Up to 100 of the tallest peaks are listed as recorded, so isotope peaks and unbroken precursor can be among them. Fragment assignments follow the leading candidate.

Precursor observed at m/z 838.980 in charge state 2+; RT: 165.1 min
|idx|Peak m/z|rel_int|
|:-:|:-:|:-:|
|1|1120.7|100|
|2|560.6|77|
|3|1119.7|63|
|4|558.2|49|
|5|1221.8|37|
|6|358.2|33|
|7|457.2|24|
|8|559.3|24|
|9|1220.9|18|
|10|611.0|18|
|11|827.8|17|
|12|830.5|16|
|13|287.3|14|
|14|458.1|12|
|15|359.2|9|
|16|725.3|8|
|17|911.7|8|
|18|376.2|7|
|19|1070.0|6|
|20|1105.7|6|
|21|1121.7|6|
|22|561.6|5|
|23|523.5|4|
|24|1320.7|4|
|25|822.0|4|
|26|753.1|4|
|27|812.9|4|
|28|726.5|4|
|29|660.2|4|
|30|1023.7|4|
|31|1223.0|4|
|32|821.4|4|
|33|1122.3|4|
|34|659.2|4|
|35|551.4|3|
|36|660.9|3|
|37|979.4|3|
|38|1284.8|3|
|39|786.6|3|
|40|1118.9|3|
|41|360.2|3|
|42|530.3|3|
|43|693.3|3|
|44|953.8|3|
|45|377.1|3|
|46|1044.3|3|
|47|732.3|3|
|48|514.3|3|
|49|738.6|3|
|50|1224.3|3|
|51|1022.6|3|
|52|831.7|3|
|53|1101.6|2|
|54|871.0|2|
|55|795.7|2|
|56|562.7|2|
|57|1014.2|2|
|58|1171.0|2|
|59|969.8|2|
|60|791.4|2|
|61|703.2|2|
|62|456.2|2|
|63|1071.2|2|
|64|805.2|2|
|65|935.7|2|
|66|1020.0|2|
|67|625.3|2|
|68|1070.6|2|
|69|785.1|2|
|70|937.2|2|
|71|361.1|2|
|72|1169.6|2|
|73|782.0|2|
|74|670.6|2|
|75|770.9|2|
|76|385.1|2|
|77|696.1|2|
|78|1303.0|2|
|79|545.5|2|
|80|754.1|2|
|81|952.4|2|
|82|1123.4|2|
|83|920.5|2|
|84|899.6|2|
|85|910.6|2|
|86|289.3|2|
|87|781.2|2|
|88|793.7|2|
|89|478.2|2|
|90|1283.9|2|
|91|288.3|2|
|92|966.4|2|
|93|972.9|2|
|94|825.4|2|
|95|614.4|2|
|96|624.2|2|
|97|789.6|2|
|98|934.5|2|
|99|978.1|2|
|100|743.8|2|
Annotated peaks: y1 (376.2) | y2 (523.5) | y7 (1022.6) | y8 (1119.7) | y8 2+ (560.6) | y9 (1220.9) | y9 2+ (611.0) | b2 (287.3) | b3 (358.2) | b4 (457.2) | b5 (558.2) | a5 (530.3) | b3 13C (359.2) | b5 13C (559.3)
Putative IDs:
* (+42.01)-MLAVTPPSLTTFK(+229.16) [99%]
Elemental formula: C75[13C]4H130N15[15N]O21S | Calculated monoisotopic mass: 1675.9422 Da | Share of listed intensity explained: 46% | Bonds covered: 7 of 12 | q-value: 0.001 | Protein: Gramicidin biosynthesis protein (PAPYR_4027, A0ABQ8UL74) | Taxon: Paratrimastix pyriformis

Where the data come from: Sample origin: Paratrimastix pyriformis. Conditions of this sample: material: cells; tmt channels: differential centrifugation subcellular fractions (LOPIT). Digestion: trypsin. Acquired on Orbitrap Fusion with CID. Fragment m/z values are accurate only to about 0.5.